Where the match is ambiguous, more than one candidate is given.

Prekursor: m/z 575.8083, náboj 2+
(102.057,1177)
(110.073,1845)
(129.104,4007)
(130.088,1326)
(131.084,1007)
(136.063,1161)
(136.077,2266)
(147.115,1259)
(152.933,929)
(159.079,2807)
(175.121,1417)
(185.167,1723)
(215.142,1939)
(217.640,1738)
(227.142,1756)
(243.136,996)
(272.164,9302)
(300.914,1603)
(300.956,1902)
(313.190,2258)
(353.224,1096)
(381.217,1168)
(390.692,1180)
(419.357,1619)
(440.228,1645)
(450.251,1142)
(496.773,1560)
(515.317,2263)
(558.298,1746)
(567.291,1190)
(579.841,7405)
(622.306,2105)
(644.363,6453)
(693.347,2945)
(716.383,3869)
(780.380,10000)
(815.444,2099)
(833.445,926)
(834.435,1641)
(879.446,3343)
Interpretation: SALVSAGDM[Oxidation]KR, firm
Chemical formula: C46H83N15O17S | Monoisotopic mass: 1149.5812 Da | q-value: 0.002 | Protein's organism: Brochothrix thermosphacta
Matched peaks:
131.08	a2
159.08	b2
175.12	y1
272.16	b3
353.22	b4-H2O
390.69	y7++
440.23	y8++
450.25	y3
496.77	y9++
567.29	prec-NH3++
622.31	y5
693.35	y6
716.38	y7-CH4SO
780.38	y7
815.44	y8-CH4SO
879.45	y8

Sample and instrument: Conditions of this sample: material: bacterial cells; medium: meat simulation medium; time: exponential growth phase. Protein cleavage by trypsin. Instrument and fragmentation method: Q Exactive HF-X, HCD.